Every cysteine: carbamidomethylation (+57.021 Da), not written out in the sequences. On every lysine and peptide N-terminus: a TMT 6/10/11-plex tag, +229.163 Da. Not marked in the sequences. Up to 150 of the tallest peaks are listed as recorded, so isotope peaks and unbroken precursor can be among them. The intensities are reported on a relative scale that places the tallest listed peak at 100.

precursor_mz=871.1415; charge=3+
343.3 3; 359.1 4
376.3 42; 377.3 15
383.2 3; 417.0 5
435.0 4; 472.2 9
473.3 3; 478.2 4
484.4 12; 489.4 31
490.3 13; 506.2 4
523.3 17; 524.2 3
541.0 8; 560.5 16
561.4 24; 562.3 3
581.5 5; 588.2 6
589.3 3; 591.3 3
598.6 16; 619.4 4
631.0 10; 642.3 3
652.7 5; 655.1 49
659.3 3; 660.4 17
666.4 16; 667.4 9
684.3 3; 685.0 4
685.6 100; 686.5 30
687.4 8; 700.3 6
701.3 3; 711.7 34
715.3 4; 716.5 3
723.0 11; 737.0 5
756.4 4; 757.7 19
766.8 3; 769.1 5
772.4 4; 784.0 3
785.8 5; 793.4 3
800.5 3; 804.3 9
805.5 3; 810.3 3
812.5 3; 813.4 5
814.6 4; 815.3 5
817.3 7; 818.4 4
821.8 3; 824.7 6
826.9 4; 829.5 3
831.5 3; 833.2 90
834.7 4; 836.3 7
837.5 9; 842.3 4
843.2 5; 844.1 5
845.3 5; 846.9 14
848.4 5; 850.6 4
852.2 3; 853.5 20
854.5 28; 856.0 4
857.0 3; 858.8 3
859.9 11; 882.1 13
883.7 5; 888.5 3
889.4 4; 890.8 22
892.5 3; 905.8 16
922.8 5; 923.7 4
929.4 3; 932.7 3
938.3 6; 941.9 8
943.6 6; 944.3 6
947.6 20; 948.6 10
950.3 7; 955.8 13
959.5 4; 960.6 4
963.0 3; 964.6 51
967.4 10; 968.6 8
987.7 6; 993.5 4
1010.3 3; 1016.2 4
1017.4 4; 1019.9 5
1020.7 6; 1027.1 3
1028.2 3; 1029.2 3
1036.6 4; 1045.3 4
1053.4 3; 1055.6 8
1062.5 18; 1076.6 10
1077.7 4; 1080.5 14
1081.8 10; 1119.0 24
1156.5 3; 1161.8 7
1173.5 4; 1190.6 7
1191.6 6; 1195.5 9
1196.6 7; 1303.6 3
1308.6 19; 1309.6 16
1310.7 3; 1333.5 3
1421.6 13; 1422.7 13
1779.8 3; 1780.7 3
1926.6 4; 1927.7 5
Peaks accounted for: y1+ (376.3), y2+ (489.4), y4+ (685.6), y6+ (947.6), y7+ (1076.6), y8+ (1190.6), b2+ (478.2), b6+ (967.4), b6++ (484.4), b7+ (1080.5), b8+ (1195.5), b9+ (1308.6), b9++ (655.1), b10+ (1421.6), b10++ (711.7), b12++ (833.2), b13+ (1779.8), b13++ (890.8), b17++ (1119.0), y11-H2O++ (757.7), b7-H2O+ or b16++ (1062.5), y2+ isotope (490.3), y4+ isotope (686.5), y6+ isotope (948.6), y7+ isotope (1077.7), y8+ isotope (1191.6), b8+ isotope (1196.6), b9+ isotope (1309.6), b10+ isotope (1422.7), b13+ isotope (1780.7)
Proposed peptide: FTM[Oxidation]QDVLDILNEDFPVLK (prob. 99%)
Precursor error: +0.2 ppm
Matched intensity: 46%
Cleavages seen: 12 of 17
Taxon: Saccharomyces cerevisiae
Neutral mass: 2610.403 Da
Residues whose order the peaks leave open: F1-T2, M3-V6, P15-V16

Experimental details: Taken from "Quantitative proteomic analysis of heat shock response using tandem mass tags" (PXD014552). Source species: Saccharomyces cerevisiae. Sample conditions: run type: fraction series; method: TMT 2-plex, multinotch SPS-MS3, Orbitrap Fusion; fraction: super-fraction 10. Expect fragment mass errors of up to 0.5 m/z.